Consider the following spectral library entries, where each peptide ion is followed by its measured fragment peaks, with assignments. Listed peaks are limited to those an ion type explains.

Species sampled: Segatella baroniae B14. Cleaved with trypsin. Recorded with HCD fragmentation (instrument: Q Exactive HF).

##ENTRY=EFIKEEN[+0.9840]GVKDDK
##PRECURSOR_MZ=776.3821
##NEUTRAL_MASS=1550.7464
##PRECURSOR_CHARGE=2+
| 120.082 | 4 | imm(F)
| 129.102 | 77 | y1-18
| 130.086 | 5 | y1-17
| 147.113 | 14 | y1
| 242.186 | 15 | IK internal
| 244.129 | 4 | y2-18
| 249.124 | 38 | a2
| 259.109 | 11 | b2-18
| 262.140 | 43 | y2
| 277.118 | 60 | b2
| 359.157 | 5 | y3-18
| 377.167 | 31 | y3
| 390.202 | 11 | b3
| 400.219 | 5 | N[+0.9840]GVK internal
| 487.252 | 8 | y4-18
| 502.216 | 7 | KEEN[+0.9840] internal
| 505.262 | 22 | y4
| 515.246 | 10 | b9-18(2+)
| 518.296 | 4 | b4
| 572.778 | 9 | y10-18(2+)
| 581.784 | 36 | y10(2+)
| 604.329 | 4 | y5
| 629.326 | 22 | b5-18
| 636.805 | 4 | b11-18(2+)
| 638.325 | 22 | y11(2+)
| 643.343 | 7 | y6-18
| 645.812 | 5 | b11(2+)
| 647.340 | 15 | b5
| 661.352 | 57 | y6
| 694.321 | 10 | b12-18(2+)
| 702.848 | 4 | y12-18(2+)
| 703.329 | 18 | b12(2+)
| 711.859 | 13 | y12(2+)
| 758.375 | 44 | b6-18
| 767.376 | 100 | parent-18(2+)
| 873.401 | 10 | b7-18
| 887.411 | 12 | y8-18
| 891.409 | 19 | b7
| 905.421 | 32 | y8
| 1016.454 | 31 | y9-18
| 1034.464 | 61 | y9
| 1047.497 | 5 | b9
| 1144.552 | 12 | y10-18
| 1162.557 | 48 | y10
| 1175.590 | 5 | b10
| 1272.613 | 12 | b11-18
| 1275.646 | 13 | y11
| 1290.622 | 14 | b11
| 1405.649 | 6 | b12
Posterior probability: 99%

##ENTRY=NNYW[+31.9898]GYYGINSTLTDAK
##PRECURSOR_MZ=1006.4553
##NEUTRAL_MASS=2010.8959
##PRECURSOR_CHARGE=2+
| 147.113 | 8 | y1
| 212.066 | 20 | b2-17
| 218.150 | 20 | y2
| 229.093 | 48 | b2
| 250.118 | 10 | NY-28 internal
| 278.114 | 8 | NY internal
| 333.177 | 12 | y3
| 375.130 | 25 | b3-17
| 382.138 | 7 | YW[+31.9898] internal
| 392.155 | 34 | b3
| 434.224 | 27 | y4
| 439.161 | 13 | YW[+31.9898]G internal
| 547.307 | 21 | y5
| 593.194 | 7 | b4-17
| 648.359 | 16 | y6
| 650.220 | 10 | b5-17
| 735.390 | 25 | y7
| 813.277 | 10 | b6-17
| 832.409 | 8 | y8-17
| 849.431 | 56 | y8
| 962.515 | 18 | y9
| 1019.535 | 100 | y10
| 1182.598 | 89 | y11
| 1345.662 | 23 | y12
| 1402.683 | 61 | y13
| 1603.727 | 18 | y14-17
| 1620.748 | 26 | y14
| 1783.823 | 11 | y15
Posterior probability: 90%